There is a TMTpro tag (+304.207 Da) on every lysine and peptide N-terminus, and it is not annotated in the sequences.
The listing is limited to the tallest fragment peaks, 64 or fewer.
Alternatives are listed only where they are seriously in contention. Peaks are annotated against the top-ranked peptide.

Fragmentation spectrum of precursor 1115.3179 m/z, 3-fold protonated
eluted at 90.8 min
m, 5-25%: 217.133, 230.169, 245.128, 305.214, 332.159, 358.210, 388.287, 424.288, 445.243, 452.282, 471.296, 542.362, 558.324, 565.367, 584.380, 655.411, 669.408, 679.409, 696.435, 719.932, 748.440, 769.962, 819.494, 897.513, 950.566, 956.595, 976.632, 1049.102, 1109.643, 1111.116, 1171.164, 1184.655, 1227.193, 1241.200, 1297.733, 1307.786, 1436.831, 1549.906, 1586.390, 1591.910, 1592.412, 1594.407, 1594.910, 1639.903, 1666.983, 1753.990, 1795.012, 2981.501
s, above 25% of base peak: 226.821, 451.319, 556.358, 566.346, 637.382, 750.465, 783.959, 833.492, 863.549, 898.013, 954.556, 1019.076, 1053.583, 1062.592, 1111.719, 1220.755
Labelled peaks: b11²⁺ = 898.013, y3 = 637.382, y1 = 451.319, b13²⁺ = 1019.076, b14²⁺ = 1062.592, y5 = 863.549, b12²⁺ = 954.556, y4 = 750.465, y2 = 566.346, b10²⁺ = 833.492, b9²⁺ = 783.959, y8 = 1220.755, b4²⁺ = 556.358, b4 = 1111.719, b14-H2O²⁺ = 1053.583, b1 = 452.282, b8²⁺ = 748.440, y9 = 1307.786, b2 = 565.367, b16²⁺ = 1184.655, y6 = 976.632, int(PFI) = 358.210, int(PF) = 245.128, b3 = 679.409, b6²⁺ = 669.408, intact tag = 305.214, b17²⁺ = 1241.200, p-NH3³⁺ = 1109.643, b7²⁺ = 719.932, int(PFIL) = 471.296, int(SPF) = 332.159, y10 = 1436.831, y11 = 1549.906, b15²⁺ = 1111.116, int(SPFI) = 445.243, int(PF-CO) = 217.133, int(PFILLA) = 655.411, int(PFILL) = 584.380, b18²⁺ = 1297.733, a1 = 424.288, b11 = 1795.012
Top hit: FINKPETGAVELESPFILLADK
ID confidence: 99%
Molecular formula: C137[13C]21H254N28[15N]6O43; Error: +1.7 ppm; Explained intensity: 81%; Cleavages seen: 20 of 21; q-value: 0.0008; Residues whose order the peaks leave open: P5-E6

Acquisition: Peptides were generated by digestion with trypsin. Mass spectrometer used: Orbitrap Fusion Lumos.